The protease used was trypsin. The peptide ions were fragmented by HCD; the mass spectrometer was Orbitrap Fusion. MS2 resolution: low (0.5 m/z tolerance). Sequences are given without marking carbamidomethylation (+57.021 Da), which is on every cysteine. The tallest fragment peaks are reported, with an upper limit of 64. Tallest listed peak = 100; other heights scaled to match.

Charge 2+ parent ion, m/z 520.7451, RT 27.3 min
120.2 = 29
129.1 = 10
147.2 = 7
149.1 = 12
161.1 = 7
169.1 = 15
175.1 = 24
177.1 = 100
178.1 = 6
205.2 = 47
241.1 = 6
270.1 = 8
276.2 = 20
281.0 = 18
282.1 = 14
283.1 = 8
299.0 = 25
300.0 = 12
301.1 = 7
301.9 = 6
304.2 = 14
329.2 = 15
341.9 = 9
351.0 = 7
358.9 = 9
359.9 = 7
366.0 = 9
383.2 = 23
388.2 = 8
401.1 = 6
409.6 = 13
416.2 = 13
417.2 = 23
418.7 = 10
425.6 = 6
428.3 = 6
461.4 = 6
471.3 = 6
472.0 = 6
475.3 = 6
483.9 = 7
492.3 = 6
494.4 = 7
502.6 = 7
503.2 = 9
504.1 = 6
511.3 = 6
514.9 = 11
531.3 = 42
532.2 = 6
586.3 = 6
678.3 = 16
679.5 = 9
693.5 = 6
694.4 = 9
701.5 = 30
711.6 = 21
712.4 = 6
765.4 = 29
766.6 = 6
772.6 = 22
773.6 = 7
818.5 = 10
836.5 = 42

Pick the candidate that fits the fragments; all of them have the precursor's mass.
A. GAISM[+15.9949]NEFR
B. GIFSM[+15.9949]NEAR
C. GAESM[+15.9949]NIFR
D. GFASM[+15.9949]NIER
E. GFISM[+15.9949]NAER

D fits best. Count the b and y ions that match: 6 for A, 2 for B, 3 for C, 12 for D and 6 for E.

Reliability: 0.99
Peak annotations:
177.1 → a2+
205.2 → b2+
531.3 → y4+
836.5 → y7+
120.2 → imm. F
765.4 → y6+
175.1 → y1+
383.2 → y6++
417.2 → y3+
276.2 → b3+
678.3 → y5+
304.2 → y2+
418.7 → y7++
679.5 → y5+ 13C
766.6 → y6+ 13C
532.2 → y4+ 13C